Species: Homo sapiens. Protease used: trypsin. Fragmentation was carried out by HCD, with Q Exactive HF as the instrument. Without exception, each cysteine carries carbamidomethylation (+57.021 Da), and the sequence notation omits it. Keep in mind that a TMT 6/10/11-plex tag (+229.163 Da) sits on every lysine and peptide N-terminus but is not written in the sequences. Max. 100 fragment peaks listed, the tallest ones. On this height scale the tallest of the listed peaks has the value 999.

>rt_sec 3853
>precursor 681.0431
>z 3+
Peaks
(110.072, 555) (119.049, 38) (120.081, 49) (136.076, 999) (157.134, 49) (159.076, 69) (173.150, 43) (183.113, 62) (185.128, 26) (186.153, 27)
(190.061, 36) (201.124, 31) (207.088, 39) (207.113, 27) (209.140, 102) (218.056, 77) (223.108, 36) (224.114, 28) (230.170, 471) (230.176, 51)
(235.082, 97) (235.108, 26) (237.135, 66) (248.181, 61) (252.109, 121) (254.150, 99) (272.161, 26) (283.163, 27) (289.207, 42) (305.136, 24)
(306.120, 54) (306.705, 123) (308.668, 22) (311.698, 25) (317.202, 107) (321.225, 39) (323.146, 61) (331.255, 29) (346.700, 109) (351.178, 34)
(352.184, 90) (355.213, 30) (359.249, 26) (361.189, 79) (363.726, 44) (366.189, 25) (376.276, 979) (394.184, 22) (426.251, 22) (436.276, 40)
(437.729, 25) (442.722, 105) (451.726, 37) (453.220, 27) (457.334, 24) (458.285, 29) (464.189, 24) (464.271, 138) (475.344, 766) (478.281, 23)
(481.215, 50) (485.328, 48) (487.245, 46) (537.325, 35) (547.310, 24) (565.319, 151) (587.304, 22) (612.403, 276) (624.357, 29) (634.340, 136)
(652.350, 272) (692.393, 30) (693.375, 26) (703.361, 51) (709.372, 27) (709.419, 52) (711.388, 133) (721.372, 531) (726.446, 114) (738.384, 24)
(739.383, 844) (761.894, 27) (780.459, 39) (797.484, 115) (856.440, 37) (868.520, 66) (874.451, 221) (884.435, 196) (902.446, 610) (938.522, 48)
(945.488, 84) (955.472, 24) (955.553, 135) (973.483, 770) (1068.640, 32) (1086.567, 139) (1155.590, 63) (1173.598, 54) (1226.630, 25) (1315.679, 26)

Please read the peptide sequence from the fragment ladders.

Precursor m/z 681.0431, charge 3+, neutral mass 2040.107 Da.

The y series goes from the C-terminus, and its starting value is water plus a proton (19.018):
y1 376.276: +357.258 = K(+229.16)
y2 475.344: +99.068 = V
y3 612.403: +137.059 = H
y4 726.446: +114.043 = N
y5 797.484: +71.038 = A
y6 868.520: +71.036 = A
y7 955.553: +87.033 = S
y8 1068.640: +113.087 = L/I
MH+ exceeds the last y ion by 972.47, corresponding to a gap that this step does not resolve

b series from the N-terminal end, starting value H+ (1.007):
b1 317.202: +316.195 = S with the terminal +229.16
b2 464.271: +147.069 = F
b3 565.319: +101.048 = T
b4 652.350: +87.031 = S
b5 739.383: +87.033 = S
b6 902.446: +163.063 = Y
b7 973.483: +71.037 = A
b8 1086.567: +113.084 = L/I
b9 1173.598: +87.031 = S
b11 1315.679: +142.081 = perhaps A + A

Assigned peptide SFTSSYAISAANHVK, theoretical mass 2040.105 Da. The masses do not tell L from I, so that choice is not read from the ladders.

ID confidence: high
Annotated peaks:
376.276: y1
475.344: y2
612.403: y3
306.705: y3^2
726.446: y4
363.726: y4^2
797.484: y5
868.520: y6
955.553: y7
478.281: y7^2
1068.640: y8
317.202: b1
464.271: b2
565.319: b3
652.350: b4
739.383: b5
902.446: b6
973.483: b7
1086.567: b8
1173.598: b9
1315.679: b11
359.249: y1-NH3
457.334: y2-H2O
709.419: y4-NH3
355.213: y4-NH3^2
780.459: y5-NH3
426.251: y6-NH3^2
938.522: y7-NH3
547.310: b3-H2O
634.340: b4-H2O
721.372: b5-H2O
884.435: b6-H2O
955.472: b7-H2O
1155.590: b9-H2O
1226.630: b10-H2O
289.207: a1
436.276: a2
537.325: a3
624.357: a4
711.388: a5
874.451: a6
945.488: a7
157.134: internal AI-CO
159.076: internal SA
183.113: internal IS-H2O
185.128: internal AI
201.124: internal IS
207.113: internal YA-CO
209.140: internal HV-CO
224.114: internal NH-CO
235.108: internal YA
237.135: internal HV
252.109: internal NH
254.150: internal AIS-H2O
272.161: internal AIS
323.146: internal ANH
351.178: internal NHV
394.184: internal AANH
110.072: imm. H
120.081: imm. F
136.076: imm. Y
230.170: whole tag